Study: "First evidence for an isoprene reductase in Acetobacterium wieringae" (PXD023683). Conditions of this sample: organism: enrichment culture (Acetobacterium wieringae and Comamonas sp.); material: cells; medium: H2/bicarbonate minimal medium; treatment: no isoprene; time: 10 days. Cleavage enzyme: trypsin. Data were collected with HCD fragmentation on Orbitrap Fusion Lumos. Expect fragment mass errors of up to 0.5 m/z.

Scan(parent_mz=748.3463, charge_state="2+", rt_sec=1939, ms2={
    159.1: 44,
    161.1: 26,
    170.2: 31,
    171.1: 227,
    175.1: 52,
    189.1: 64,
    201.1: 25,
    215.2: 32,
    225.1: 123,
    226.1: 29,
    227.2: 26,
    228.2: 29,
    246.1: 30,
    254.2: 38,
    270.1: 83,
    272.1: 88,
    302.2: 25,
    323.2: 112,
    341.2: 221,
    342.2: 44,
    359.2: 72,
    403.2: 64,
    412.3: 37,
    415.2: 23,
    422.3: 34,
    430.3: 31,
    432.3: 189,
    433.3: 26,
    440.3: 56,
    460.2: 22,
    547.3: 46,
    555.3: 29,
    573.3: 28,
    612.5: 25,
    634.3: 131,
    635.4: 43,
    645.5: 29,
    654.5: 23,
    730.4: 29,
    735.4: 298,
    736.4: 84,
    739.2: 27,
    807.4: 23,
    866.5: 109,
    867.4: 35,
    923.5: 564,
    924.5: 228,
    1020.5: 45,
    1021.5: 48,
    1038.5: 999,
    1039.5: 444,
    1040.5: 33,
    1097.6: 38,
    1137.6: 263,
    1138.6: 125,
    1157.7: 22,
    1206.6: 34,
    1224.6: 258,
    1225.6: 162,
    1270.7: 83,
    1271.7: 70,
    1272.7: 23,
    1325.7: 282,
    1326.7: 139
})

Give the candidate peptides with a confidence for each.
#1 AVTSVDGMTSDWAR (near certain, 99%)

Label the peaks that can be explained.
y1 (175.1) | y2 (246.1) | y3 (432.3) | y4 (547.3) | y5 (634.3) | y6 (735.4) | y7 (866.5) | y8 (923.5) | y9 (1038.5) | y10 (1137.6) | y11 (1224.6) | y12 (1325.7) | b2 (171.1) | b3 (272.1) | b4 (359.2) | b6 (573.3) | y2-H2O (228.2) | y3-NH3 (415.2) | y9-H2O (1020.5) | y9-NH3 (1021.5) | y11-H2O (1206.6) | b3-H2O (254.2) | b4-H2O (341.2) | b5-H2O (440.3) | b6-H2O (555.3) | b7-H2O (612.5) | a5 (430.3) | imm. W (159.1) | y3 M+1 (433.3) | y5 M+1 (635.4) | y6 M+1 (736.4) | y7 M+1 (867.4) | y8 M+1 (924.5) | y9 M+1 (1039.5) | y10 M+1 (1138.6) | y11 M+1 (1225.6) | y12 M+1 (1326.7)

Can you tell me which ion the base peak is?
The peak at m/z 1038.5 is the ion y9, which here means the last 9 residues (DGMTSDWAR), charge 1+.

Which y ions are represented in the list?
y1, y2, y3, y4, y5, y6, y7, y8, y9, y10, y11 and y12.